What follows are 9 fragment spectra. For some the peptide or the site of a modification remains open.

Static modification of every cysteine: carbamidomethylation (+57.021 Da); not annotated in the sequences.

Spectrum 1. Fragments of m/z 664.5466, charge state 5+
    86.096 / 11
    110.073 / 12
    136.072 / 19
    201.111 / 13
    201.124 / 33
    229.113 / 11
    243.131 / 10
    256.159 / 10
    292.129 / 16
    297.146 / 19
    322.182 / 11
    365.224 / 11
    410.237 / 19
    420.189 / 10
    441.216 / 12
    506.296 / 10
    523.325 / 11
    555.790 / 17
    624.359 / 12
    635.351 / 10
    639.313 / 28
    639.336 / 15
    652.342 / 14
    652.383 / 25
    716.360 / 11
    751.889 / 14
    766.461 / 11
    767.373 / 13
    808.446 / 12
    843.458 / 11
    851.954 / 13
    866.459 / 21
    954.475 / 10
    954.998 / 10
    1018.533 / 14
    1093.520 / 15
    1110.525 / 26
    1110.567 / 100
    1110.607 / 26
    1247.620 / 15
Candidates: {"DLPAQLLELYQQGFSLAALHPFVQPTHER": 0.90}
Mass error: -6.9 ppm; Bond coverage: 9 of 28; From protein: Raftlin (RFTN1, Q14699); Protein positions: 64-92
Ions assigned:
    86.096 / 11 [L/I immonium]
    110.073 / 12 [H immonium]
    136.072 / 19 [unassigned]
    201.111 / 13 [unassigned]
    201.124 / 33 [a2]
    229.113 / 11 [unassigned]
    243.131 / 10 [LE internal]
    256.159 / 10 [unassigned]
    292.129 / 16 [YQ internal]
    297.146 / 19 [unassigned]
    322.182 / 11 [unassigned]
    365.224 / 11 [unassigned]
    410.237 / 19 [LPAQ internal]
    420.189 / 10 [YQQ internal]
    441.216 / 12 [y3]
    506.296 / 10 [unassigned]
    523.325 / 11 [PAQLL internal]
    555.790 / 17 [y9++]
    624.359 / 12 [unassigned]
    635.351 / 10 [unassigned]
    639.313 / 28 [y5]
    639.336 / 15 [unassigned]
    652.342 / 14 [unassigned]
    652.383 / 25 [unassigned]
    716.360 / 11 [unassigned]
    751.889 / 14 [y13++]
    766.461 / 11 [unassigned]
    767.373 / 13 [y6]
    808.446 / 12 [y14++]
    843.458 / 11 [y15-NH3++]
    851.954 / 13 [y15++]
    866.459 / 21 [y7]
    954.475 / 10 [unassigned]
    954.998 / 10 [unassigned]
    1018.533 / 14 [unassigned]
    1093.520 / 15 [unassigned]
    1110.525 / 26 [unassigned]
    1110.567 / 100 [y9]
    1110.607 / 26 [unassigned]
    1247.620 / 15 [y10]

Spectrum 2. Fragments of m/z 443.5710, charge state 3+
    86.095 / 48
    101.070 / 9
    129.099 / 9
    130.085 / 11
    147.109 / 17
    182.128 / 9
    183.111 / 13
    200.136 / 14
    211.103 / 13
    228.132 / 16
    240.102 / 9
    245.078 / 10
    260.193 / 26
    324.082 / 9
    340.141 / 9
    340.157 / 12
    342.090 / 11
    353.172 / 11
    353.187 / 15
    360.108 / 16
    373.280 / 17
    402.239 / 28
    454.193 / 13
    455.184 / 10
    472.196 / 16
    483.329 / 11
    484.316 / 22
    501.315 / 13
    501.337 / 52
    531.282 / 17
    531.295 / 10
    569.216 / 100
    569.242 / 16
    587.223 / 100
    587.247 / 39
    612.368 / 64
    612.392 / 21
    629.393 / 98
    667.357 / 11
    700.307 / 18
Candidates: {"QVEDDIQQLLK": 0.99}
Mass error: -5.4 ppm; Bond coverage: 8 of 10; From protein: 26S proteasome regulatory subunit 7 (PSMC2, P35998); Protein positions: 47-57
Ions assigned:
    86.095 / 48 [L/I immonium]
    101.070 / 9 [a1]
    129.099 / 9 [unassigned]
    130.085 / 11 [y1-NH3]
    147.109 / 17 [y1]
    182.128 / 9 [unassigned]
    183.111 / 13 [unassigned]
    200.136 / 14 [a2]
    211.103 / 13 [b2-NH3]
    228.132 / 16 [b2]
    240.102 / 9 [unassigned]
    245.078 / 10 [unassigned]
    260.193 / 26 [y2]
    324.082 / 9 [unassigned]
    340.141 / 9 [b3-NH3]
    340.157 / 12 [unassigned]
    342.090 / 11 [unassigned]
    353.172 / 11 [unassigned]
    353.187 / 15 [unassigned]
    360.108 / 16 [unassigned]
    373.280 / 17 [y3]
    402.239 / 28 [unassigned]
    454.193 / 13 [b4-H2O]
    455.184 / 10 [b4-NH3]
    472.196 / 16 [b4]
    483.329 / 11 [unassigned]
    484.316 / 22 [y4-NH3]
    501.315 / 13 [unassigned]
    501.337 / 52 [y4]
    531.282 / 17 [unassigned]
    531.295 / 10 [unassigned]
    569.216 / 100 [b5-H2O]
    569.242 / 16 [unassigned]
    587.223 / 100 [b5]
    587.247 / 39 [unassigned]
    612.368 / 64 [y5-NH3]
    612.392 / 21 [unassigned]
    629.393 / 98 [y5]
    667.357 / 11 [unassigned]
    700.307 / 18 [b6]

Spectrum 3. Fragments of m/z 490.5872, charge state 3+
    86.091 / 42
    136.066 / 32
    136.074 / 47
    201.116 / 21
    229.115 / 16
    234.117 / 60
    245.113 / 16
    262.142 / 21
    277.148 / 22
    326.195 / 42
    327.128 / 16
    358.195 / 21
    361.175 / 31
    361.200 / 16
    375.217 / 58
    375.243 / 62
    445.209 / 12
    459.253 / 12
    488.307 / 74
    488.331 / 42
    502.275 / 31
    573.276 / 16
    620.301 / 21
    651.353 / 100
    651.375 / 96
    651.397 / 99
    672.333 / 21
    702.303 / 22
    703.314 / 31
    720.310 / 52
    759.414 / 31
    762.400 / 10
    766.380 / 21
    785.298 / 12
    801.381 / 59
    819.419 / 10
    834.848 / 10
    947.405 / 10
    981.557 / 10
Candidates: {"EYLDISFNILDK": 0.70}
Ions assigned:
    86.091 / 42 [unassigned]
    136.066 / 32 [unassigned]
    136.074 / 47 [Y immonium]
    201.116 / 21 [unassigned]
    229.115 / 16 [unassigned]
    234.117 / 60 [unassigned]
    245.113 / 16 [y2-NH3]
    262.142 / 21 [y2]
    277.148 / 22 [unassigned]
    326.195 / 42 [unassigned]
    327.128 / 16 [unassigned]
    358.195 / 21 [y3-NH3]
    361.175 / 31 [unassigned]
    361.200 / 16 [unassigned]
    375.217 / 58 [y3]
    375.243 / 62 [unassigned]
    445.209 / 12 [unassigned]
    459.253 / 12 [unassigned]
    488.307 / 74 [y4]
    488.331 / 42 [unassigned]
    502.275 / 31 [unassigned]
    573.276 / 16 [unassigned]
    620.301 / 21 [unassigned]
    651.353 / 100 [unassigned]
    651.375 / 96 [unassigned]
    651.397 / 99 [unassigned]
    672.333 / 21 [unassigned]
    702.303 / 22 [unassigned]
    703.314 / 31 [unassigned]
    720.310 / 52 [unassigned]
    759.414 / 31 [unassigned]
    762.400 / 10 [unassigned]
    766.380 / 21 [unassigned]
    785.298 / 12 [unassigned]
    801.381 / 59 [unassigned]
    819.419 / 10 [y7-NH3]
    834.848 / 10 [unassigned]
    947.405 / 10 [unassigned]
    981.557 / 10 [unassigned]

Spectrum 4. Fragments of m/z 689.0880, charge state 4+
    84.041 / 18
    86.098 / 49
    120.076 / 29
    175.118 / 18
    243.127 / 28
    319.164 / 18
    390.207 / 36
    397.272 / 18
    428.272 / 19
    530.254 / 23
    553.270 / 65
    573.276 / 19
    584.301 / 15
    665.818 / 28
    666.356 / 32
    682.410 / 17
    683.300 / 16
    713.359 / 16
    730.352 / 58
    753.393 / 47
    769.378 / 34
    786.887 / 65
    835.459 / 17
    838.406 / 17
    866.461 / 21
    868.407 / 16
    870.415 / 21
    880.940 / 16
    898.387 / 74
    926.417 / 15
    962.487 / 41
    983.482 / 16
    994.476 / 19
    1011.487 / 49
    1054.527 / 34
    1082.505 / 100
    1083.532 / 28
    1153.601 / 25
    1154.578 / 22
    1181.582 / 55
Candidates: {"[Gln->pyro-Glu]-QTDDLRGEIAVLEATVQNNQDERR": 0.90}
Mass error: -5.3 ppm; Bond coverage: 8 of 23; From protein: Early endosome antigen 1 (EEA1, Q15075); Protein positions: 1270-1293
Ions assigned:
    84.041 / 18 [unassigned]
    86.098 / 49 [L/I immonium]
    120.076 / 29 [unassigned]
    175.118 / 18 [y1]
    243.127 / 28 [unassigned]
    319.164 / 18 [unassigned]
    390.207 / 36 [unassigned]
    397.272 / 18 [unassigned]
    428.272 / 19 [unassigned]
    530.254 / 23 [y8++]
    553.270 / 65 [unassigned]
    573.276 / 19 [unassigned]
    584.301 / 15 [unassigned]
    665.818 / 28 [y11++]
    666.356 / 32 [unassigned]
    682.410 / 17 [unassigned]
    683.300 / 16 [unassigned]
    713.359 / 16 [unassigned]
    730.352 / 58 [y12++]
    753.393 / 47 [unassigned]
    769.378 / 34 [unassigned]
    786.887 / 65 [y13++]
    835.459 / 17 [unassigned]
    838.406 / 17 [unassigned]
    866.461 / 21 [unassigned]
    868.407 / 16 [unassigned]
    870.415 / 21 [unassigned]
    880.940 / 16 [unassigned]
    898.387 / 74 [b8]
    926.417 / 15 [unassigned]
    962.487 / 41 [unassigned]
    983.482 / 16 [a9]
    994.476 / 19 [unassigned]
    1011.487 / 49 [b9]
    1054.527 / 34 [unassigned]
    1082.505 / 100 [b10]
    1083.532 / 28 [unassigned]
    1153.601 / 25 [unassigned]
    1154.578 / 22 [unassigned]
    1181.582 / 55 [b11]

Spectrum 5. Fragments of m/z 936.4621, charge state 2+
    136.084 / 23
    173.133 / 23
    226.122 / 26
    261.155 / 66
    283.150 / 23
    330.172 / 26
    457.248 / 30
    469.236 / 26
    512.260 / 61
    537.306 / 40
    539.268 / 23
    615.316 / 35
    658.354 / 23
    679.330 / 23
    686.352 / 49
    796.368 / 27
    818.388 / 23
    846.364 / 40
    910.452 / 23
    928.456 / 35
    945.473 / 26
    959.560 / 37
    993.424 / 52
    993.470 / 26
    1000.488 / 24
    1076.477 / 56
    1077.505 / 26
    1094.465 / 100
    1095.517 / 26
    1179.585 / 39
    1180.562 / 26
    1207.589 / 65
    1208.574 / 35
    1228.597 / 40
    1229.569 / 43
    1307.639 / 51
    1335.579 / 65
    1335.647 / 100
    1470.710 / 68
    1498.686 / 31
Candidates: {"RSIEEACFTLQYLNK": 0.99}
Mass error: -8.1 ppm; Bond coverage: 8 of 14; From protein: Microtubule-associated protein 1B (MAP1B, P46821); Protein positions: 376-390
Ions assigned:
    136.084 / 23 [unassigned]
    173.133 / 23 [unassigned]
    226.122 / 26 [unassigned]
    261.155 / 66 [y2]
    283.150 / 23 [unassigned]
    330.172 / 26 [unassigned]
    457.248 / 30 [unassigned]
    469.236 / 26 [b4-NH3]
    512.260 / 61 [unassigned]
    537.306 / 40 [y4]
    539.268 / 23 [unassigned]
    615.316 / 35 [b5]
    658.354 / 23 [a6]
    679.330 / 23 [unassigned]
    686.352 / 49 [b6]
    796.368 / 27 [unassigned]
    818.388 / 23 [a7]
    846.364 / 40 [b7]
    910.452 / 23 [unassigned]
    928.456 / 35 [unassigned]
    945.473 / 26 [unassigned]
    959.560 / 37 [unassigned]
    993.424 / 52 [unassigned]
    993.470 / 26 [b8]
    1000.488 / 24 [unassigned]
    1076.477 / 56 [b9-H2O]
    1077.505 / 26 [unassigned]
    1094.465 / 100 [unassigned]
    1095.517 / 26 [unassigned]
    1179.585 / 39 [a10]
    1180.562 / 26 [unassigned]
    1207.589 / 65 [b10]
    1208.574 / 35 [unassigned]
    1228.597 / 40 [unassigned]
    1229.569 / 43 [unassigned]
    1307.639 / 51 [unassigned]
    1335.579 / 65 [unassigned]
    1335.647 / 100 [b11]
    1470.710 / 68 [a12]
    1498.686 / 31 [b12]

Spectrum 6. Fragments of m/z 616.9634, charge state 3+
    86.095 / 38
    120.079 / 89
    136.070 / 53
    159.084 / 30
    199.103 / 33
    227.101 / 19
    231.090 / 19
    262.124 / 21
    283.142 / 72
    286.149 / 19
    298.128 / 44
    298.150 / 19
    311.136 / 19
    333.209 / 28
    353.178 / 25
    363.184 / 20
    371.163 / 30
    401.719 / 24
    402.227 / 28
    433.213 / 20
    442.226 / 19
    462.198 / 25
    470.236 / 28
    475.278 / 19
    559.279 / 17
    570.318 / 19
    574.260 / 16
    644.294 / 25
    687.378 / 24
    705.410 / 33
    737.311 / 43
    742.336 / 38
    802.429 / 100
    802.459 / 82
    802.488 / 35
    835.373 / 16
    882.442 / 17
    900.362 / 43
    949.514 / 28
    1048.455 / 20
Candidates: {"YFEPEAYFPSWVVSK": 0.90}
Mass error: -4.7 ppm; Bond coverage: 5 of 14; From protein: FERM domain-containing protein 6 (FRMD6, Q96NE9); Protein positions: 176-190
Ions assigned:
    86.095 / 38 [unassigned]
    120.079 / 89 [F immonium]
    136.070 / 53 [unassigned]
    159.084 / 30 [unassigned]
    199.103 / 33 [unassigned]
    227.101 / 19 [unassigned]
    231.090 / 19 [unassigned]
    262.124 / 21 [unassigned]
    283.142 / 72 [a2]
    286.149 / 19 [unassigned]
    298.128 / 44 [unassigned]
    298.150 / 19 [unassigned]
    311.136 / 19 [b2]
    333.209 / 28 [y3]
    353.178 / 25 [unassigned]
    363.184 / 20 [unassigned]
    371.163 / 30 [unassigned]
    401.719 / 24 [y7++]
    402.227 / 28 [unassigned]
    433.213 / 20 [unassigned]
    442.226 / 19 [unassigned]
    462.198 / 25 [unassigned]
    470.236 / 28 [PSWV internal]
    475.278 / 19 [unassigned]
    559.279 / 17 [unassigned]
    570.318 / 19 [unassigned]
    574.260 / 16 [unassigned]
    644.294 / 25 [unassigned]
    687.378 / 24 [y6-H2O]
    705.410 / 33 [unassigned]
    737.311 / 43 [b6]
    742.336 / 38 [unassigned]
    802.429 / 100 [unassigned]
    802.459 / 82 [y7]
    802.488 / 35 [unassigned]
    835.373 / 16 [unassigned]
    882.442 / 17 [unassigned]
    900.362 / 43 [b7]
    949.514 / 28 [y8]
    1048.455 / 20 [unassigned]

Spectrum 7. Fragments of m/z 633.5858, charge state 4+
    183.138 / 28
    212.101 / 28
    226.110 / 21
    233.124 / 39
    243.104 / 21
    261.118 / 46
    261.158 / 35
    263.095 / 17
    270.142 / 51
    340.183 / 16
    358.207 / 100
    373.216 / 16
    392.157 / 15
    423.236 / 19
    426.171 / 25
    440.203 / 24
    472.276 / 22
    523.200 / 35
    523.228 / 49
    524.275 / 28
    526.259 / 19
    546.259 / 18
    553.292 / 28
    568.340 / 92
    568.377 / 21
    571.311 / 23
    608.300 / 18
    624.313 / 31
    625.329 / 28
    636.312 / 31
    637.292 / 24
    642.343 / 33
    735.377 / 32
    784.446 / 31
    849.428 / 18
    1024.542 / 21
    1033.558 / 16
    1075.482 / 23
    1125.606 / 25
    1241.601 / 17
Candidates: {"TSVLSTALPYFDLVNQDVPIPNK": 0.60}
Ions assigned:
    183.138 / 28 [unassigned]
    212.101 / 28 [unassigned]
    226.110 / 21 [unassigned]
    233.124 / 39 [unassigned]
    243.104 / 21 [unassigned]
    261.118 / 46 [unassigned]
    261.158 / 35 [y2]
    263.095 / 17 [unassigned]
    270.142 / 51 [b3-H2O]
    340.183 / 16 [unassigned]
    358.207 / 100 [y3]
    373.216 / 16 [unassigned]
    392.157 / 15 [unassigned]
    423.236 / 19 [unassigned]
    426.171 / 25 [unassigned]
    440.203 / 24 [unassigned]
    472.276 / 22 [unassigned]
    523.200 / 35 [unassigned]
    523.228 / 49 [unassigned]
    524.275 / 28 [unassigned]
    526.259 / 19 [unassigned]
    546.259 / 18 [unassigned]
    553.292 / 28 [unassigned]
    568.340 / 92 [y5]
    568.377 / 21 [unassigned]
    571.311 / 23 [b6-H2O]
    608.300 / 18 [unassigned]
    624.313 / 31 [unassigned]
    625.329 / 28 [unassigned]
    636.312 / 31 [unassigned]
    637.292 / 24 [unassigned]
    642.343 / 33 [b7-H2O]
    735.377 / 32 [unassigned]
    784.446 / 31 [unassigned]
    849.428 / 18 [unassigned]
    1024.542 / 21 [y9]
    1033.558 / 16 [b10]
    1075.482 / 23 [unassigned]
    1125.606 / 25 [unassigned]
    1241.601 / 17 [unassigned]

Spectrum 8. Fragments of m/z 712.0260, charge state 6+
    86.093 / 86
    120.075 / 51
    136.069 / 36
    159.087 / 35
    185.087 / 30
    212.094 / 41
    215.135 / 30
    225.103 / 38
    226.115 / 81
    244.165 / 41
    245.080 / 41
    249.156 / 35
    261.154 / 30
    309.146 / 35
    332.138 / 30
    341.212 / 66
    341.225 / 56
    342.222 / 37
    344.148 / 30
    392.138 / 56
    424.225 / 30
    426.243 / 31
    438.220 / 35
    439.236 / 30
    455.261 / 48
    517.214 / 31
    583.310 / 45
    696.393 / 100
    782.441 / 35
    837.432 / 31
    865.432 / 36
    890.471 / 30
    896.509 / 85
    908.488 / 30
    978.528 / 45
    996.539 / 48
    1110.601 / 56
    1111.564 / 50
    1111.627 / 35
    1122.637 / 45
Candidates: {"TTEIIHSTLNPTWDQTIIFDEVEIYGEPQTVLQNPPK": 0.60}
Ions assigned:
    86.093 / 86 [L/I immonium]
    120.075 / 51 [unassigned]
    136.069 / 36 [unassigned]
    159.087 / 35 [unassigned]
    185.087 / 30 [b2-H2O]
    212.094 / 41 [unassigned]
    215.135 / 30 [unassigned]
    225.103 / 38 [unassigned]
    226.115 / 81 [unassigned]
    244.165 / 41 [y2]
    245.080 / 41 [unassigned]
    249.156 / 35 [unassigned]
    261.154 / 30 [unassigned]
    309.146 / 35 [unassigned]
    332.138 / 30 [b3]
    341.212 / 66 [y3]
    341.225 / 56 [unassigned]
    342.222 / 37 [unassigned]
    344.148 / 30 [unassigned]
    392.138 / 56 [unassigned]
    424.225 / 30 [unassigned]
    426.243 / 31 [unassigned]
    438.220 / 35 [unassigned]
    439.236 / 30 [unassigned]
    455.261 / 48 [y4]
    517.214 / 31 [unassigned]
    583.310 / 45 [y5]
    696.393 / 100 [y6]
    782.441 / 35 [unassigned]
    837.432 / 31 [unassigned]
    865.432 / 36 [b8-H2O]
    890.471 / 30 [unassigned]
    896.509 / 85 [y8]
    908.488 / 30 [unassigned]
    978.528 / 45 [b9-H2O]
    996.539 / 48 [b9]
    1110.601 / 56 [b10]
    1111.564 / 50 [unassigned]
    1111.627 / 35 [unassigned]
    1122.637 / 45 [unassigned]

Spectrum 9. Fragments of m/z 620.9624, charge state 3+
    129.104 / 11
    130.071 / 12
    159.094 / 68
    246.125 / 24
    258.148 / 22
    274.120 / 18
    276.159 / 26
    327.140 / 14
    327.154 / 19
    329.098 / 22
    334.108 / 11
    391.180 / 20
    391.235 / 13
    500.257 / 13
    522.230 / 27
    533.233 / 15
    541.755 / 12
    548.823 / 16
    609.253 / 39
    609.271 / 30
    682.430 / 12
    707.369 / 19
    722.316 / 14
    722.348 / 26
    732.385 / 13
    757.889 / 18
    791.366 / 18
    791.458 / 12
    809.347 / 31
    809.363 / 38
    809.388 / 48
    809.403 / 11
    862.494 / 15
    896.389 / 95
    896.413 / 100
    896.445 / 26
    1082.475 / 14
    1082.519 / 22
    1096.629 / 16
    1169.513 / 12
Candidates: {"EGCTSETPHALTVSPFK": 0.90}
Mass error: -3.8 ppm; Bond coverage: 6 of 16; From protein: Kinesin-like protein KIF13A (KIF13A, Q9H1H9); Protein positions: 1441-1457
Ions assigned:
    129.104 / 11 [unassigned]
    130.071 / 12 [unassigned]
    159.094 / 68 [unassigned]
    246.125 / 24 [unassigned]
    258.148 / 22 [unassigned]
    274.120 / 18 [unassigned]
    276.159 / 26 [unassigned]
    327.140 / 14 [unassigned]
    327.154 / 19 [unassigned]
    329.098 / 22 [b3-H2O]
    334.108 / 11 [unassigned]
    391.180 / 20 [unassigned]
    391.235 / 13 [y3]
    500.257 / 13 [unassigned]
    522.230 / 27 [unassigned]
    533.233 / 15 [unassigned]
    541.755 / 12 [unassigned]
    548.823 / 16 [unassigned]
    609.253 / 39 [unassigned]
    609.271 / 30 [unassigned]
    682.430 / 12 [unassigned]
    707.369 / 19 [y13++]
    722.316 / 14 [unassigned]
    722.348 / 26 [unassigned]
    732.385 / 13 [unassigned]
    757.889 / 18 [y14++]
    791.366 / 18 [unassigned]
    791.458 / 12 [y7]
    809.347 / 31 [unassigned]
    809.363 / 38 [unassigned]
    809.388 / 48 [unassigned]
    809.403 / 11 [unassigned]
    862.494 / 15 [y8]
    896.389 / 95 [unassigned]
    896.413 / 100 [unassigned]
    896.445 / 26 [unassigned]
    1082.475 / 14 [unassigned]
    1082.519 / 22 [unassigned]
    1096.629 / 16 [y10]
    1169.513 / 12 [unassigned]

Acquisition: Sample organism: Homo sapiens. Digestion enzyme: trypsin. Spectrometer: TripleTOF 5600.